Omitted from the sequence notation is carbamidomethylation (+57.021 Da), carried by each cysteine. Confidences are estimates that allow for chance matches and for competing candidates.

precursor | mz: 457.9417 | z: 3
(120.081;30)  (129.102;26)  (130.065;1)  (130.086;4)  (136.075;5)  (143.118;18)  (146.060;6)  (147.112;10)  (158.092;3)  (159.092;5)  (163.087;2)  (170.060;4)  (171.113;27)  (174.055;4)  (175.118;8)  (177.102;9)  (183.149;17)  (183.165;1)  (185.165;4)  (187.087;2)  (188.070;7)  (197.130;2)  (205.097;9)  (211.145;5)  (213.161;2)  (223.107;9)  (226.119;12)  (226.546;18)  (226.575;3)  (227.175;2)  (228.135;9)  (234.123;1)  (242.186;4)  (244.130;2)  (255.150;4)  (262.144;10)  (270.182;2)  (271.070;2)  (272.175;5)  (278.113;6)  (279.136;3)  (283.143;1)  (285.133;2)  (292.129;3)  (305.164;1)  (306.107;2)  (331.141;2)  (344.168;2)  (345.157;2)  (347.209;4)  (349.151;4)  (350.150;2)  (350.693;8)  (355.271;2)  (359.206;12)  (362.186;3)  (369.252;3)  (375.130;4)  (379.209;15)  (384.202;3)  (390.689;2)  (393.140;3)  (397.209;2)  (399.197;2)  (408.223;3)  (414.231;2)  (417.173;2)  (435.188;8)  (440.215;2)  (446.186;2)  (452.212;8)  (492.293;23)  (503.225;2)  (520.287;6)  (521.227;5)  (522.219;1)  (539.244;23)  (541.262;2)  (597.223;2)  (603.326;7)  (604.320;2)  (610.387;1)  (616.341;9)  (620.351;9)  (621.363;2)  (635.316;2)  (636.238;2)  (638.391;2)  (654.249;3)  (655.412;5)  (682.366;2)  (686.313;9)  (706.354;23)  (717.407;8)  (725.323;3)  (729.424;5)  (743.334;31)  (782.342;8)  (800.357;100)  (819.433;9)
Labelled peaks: {"175.118": "y1", "379.209": "y3", "492.293": "y4", "620.351": "y5", "717.407": "y6", "359.206": "y6++", "242.186": "b2", "355.271": "b3", "655.412": "b6", "158.092": "y1-NH3", "305.164": "y2-NH3", "362.186": "y3-NH3", "603.326": "y5-NH3", "350.693": "y6-NH3++", "638.391": "b6-NH3", "120.081": "immonium F"}
Rank 1: IKIVSNPQLGFR
Est. probability: 0.99
Monoisotopic mass: 1370.8034 Da; Precursor mass error: -0.1 ppm; Explained intensity: 19%; Cleavages seen: 7 of 11; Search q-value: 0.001; Observed mass: 1370.803 Da; Cleavage: one end was not made by the enzyme

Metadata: Derived from Fervidobacterium pennivorans DSM 9078. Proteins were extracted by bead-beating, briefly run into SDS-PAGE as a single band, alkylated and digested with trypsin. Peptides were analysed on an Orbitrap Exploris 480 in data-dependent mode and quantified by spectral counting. Sample details: strain: DSM 9078; genome: CP003260. The proteins had been digested by trypsin. Analysis was carried out on Orbitrap Exploris 480.